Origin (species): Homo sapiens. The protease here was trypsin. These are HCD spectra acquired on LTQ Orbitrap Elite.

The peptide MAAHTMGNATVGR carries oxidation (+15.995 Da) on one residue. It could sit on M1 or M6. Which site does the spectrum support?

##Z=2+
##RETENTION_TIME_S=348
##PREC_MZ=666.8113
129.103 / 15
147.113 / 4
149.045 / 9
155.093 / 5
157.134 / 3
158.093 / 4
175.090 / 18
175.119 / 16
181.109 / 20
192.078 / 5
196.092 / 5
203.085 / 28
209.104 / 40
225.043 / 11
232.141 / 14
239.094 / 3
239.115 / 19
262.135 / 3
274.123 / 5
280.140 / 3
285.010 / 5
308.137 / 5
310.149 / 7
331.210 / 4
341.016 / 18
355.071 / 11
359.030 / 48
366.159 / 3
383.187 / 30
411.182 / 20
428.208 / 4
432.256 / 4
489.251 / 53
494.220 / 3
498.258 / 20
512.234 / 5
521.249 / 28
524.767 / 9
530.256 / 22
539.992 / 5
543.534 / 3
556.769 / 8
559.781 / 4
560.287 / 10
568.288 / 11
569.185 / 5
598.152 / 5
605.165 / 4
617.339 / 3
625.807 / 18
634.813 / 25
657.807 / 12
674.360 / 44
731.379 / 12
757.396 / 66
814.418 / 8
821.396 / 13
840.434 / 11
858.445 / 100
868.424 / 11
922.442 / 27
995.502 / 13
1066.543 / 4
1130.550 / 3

The modification sits at M6, so the peptide is MAAHTM(ox)GNATVGR. There is a fit between b2 at 203.085, y10^2+ at 530.256 and y9 at 922.442 and M6, and none between b2 at 203.085, y10^2+ at 530.256 and y9 at 922.442 and M1.

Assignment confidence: near certain, 99%
Peak assignments: y1-NH3 = 158.093, a2 = 175.090, y1 = 175.119, b2 = 203.085, y2 = 232.141, b3 = 274.123, internal-AAH = 280.140, internal-AHT = 310.149, y3 = 331.210, a4 = 383.187, b4 = 411.182, y4 = 432.256, b5-H2O = 494.220, y10-CH4SO^2+ = 498.258, b5 = 512.234, y10-H2O^2+ = 521.249, y10^2+ = 530.256, y11-H2O^2+ = 556.769, y6 = 617.339, prec-CH4SO^2+ = 634.813, prec-H2O^2+ = 657.807, y7 = 674.360, y8-CH4SO = 757.396, y8 = 821.396, y9-CH4SO = 858.445, y9 = 922.442, y10-CH4SO = 995.502, y11-CH4SO = 1066.543, y11 = 1130.550